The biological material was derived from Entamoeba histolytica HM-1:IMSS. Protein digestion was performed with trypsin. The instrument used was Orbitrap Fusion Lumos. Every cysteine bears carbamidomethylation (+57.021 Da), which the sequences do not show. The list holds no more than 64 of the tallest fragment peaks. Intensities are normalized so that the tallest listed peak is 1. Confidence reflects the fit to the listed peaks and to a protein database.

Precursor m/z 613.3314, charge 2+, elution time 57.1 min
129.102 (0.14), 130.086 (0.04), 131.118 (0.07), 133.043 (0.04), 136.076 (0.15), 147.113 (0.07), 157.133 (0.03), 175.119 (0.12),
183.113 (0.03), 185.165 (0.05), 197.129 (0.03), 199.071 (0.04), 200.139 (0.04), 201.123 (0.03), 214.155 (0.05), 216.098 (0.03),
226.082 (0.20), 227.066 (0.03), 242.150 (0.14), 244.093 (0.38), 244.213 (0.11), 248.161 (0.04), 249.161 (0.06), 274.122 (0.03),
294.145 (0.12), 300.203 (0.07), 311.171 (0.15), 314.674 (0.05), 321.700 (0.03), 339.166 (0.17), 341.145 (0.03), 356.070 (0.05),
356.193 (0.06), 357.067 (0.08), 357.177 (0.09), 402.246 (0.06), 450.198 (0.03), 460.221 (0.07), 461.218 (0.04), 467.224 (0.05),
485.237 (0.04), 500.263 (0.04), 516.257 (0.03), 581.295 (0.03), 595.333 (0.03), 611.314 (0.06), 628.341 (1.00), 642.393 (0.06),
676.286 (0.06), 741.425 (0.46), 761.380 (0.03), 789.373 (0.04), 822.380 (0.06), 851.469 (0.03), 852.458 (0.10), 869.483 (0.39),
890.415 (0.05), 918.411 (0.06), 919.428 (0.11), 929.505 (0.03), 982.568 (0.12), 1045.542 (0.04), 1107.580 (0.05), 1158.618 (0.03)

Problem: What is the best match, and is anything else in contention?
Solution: ENIQLPENLR (almost certain)

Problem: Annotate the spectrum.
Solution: y5 (628.341) | y6 (741.425) | y7 (869.483) | b2 (244.093) | b2-H2O (226.082) | b3-H2O (339.166) | int IQ (242.150) | y8 (982.568) | y1 (175.119) | y7-NH3 (852.458) | b3 (357.177) | y3 (402.246) | y5-NH3 (611.314) | int NIQ (356.193) | b4-H2O (467.224) | int IQ-CO (214.155) | y5++ (314.674) | b4 (485.237) | y7-H2O (851.469) | int PEN (341.145) | a2 (216.098) | b2-NH3 (227.066) | b5-NH3 (581.295)

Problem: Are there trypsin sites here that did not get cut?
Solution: Count: 0.